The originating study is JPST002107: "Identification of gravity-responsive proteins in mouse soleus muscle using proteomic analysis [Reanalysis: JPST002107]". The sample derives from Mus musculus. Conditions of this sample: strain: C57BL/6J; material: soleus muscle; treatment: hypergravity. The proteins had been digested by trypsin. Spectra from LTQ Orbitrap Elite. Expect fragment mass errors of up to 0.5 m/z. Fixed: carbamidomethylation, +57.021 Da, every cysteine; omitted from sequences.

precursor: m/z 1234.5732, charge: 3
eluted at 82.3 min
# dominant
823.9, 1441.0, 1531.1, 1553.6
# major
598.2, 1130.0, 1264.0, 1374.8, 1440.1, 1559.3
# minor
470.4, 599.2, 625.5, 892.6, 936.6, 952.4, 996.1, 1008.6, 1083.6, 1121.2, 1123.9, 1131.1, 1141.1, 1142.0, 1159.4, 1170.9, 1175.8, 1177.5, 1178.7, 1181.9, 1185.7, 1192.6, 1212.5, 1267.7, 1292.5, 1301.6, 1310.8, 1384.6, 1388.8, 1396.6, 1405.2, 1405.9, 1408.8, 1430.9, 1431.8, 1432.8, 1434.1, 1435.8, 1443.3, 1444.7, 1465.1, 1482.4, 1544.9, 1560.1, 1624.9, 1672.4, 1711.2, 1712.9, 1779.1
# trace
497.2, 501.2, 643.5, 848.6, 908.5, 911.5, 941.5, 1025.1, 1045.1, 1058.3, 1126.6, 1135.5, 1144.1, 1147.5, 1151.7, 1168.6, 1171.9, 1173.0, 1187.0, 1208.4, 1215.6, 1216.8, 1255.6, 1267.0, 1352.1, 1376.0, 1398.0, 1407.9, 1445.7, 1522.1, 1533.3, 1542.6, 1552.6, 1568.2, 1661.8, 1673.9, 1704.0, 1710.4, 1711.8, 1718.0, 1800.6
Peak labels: none
Candidate: no reliable match
Precursor neutral mass: 3700.698 Da